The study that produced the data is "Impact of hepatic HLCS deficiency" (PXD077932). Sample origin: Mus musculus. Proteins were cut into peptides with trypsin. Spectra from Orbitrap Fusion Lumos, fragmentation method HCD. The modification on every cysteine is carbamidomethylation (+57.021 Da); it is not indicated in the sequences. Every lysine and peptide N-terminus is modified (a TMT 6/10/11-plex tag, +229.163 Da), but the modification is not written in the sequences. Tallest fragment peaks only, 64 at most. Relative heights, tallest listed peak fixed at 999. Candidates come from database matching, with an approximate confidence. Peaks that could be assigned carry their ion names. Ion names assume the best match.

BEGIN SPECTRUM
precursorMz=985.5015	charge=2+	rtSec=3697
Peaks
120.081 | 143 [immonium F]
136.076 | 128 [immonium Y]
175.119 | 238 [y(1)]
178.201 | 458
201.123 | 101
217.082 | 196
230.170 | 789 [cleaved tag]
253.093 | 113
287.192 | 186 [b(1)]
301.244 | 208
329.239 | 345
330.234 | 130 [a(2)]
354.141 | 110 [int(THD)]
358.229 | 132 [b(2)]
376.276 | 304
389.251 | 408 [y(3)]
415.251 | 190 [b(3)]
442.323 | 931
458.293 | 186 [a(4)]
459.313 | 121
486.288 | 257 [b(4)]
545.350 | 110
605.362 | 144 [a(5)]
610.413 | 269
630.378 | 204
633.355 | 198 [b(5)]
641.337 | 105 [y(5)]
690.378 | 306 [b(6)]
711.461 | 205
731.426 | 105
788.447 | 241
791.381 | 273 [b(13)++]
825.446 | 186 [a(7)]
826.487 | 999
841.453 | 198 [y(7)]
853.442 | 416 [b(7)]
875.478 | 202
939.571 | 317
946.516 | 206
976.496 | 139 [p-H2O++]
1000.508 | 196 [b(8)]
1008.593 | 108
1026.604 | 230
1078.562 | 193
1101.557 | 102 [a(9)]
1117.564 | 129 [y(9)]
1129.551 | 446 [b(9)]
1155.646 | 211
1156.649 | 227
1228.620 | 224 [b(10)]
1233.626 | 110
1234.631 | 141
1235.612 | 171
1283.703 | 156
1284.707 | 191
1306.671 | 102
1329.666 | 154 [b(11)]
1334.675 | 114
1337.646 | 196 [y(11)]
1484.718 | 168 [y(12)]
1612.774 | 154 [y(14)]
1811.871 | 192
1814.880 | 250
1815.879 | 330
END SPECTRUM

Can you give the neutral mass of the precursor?
Result 1968.988 Da; calc: (m/z − 1.00728) × 2.

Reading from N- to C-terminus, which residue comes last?
R, arginine.

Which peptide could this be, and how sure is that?
GAGAFGYFEVTHDITR [0.99]
Further peaks fit a co-eluting peptide: VIPATDLSEQISTAGTEASGTGNM[Oxidation]K, charge 3, m/z 984.85; its peaks: 376.276 is y(1), 442.323 is b(2), 610.413 is b(4), 711.461 is b(5), 826.487 is b(6), 939.571 is b(7), 1026.604 is b(8), 1155.646 is b(9), 1283.703 is b(10)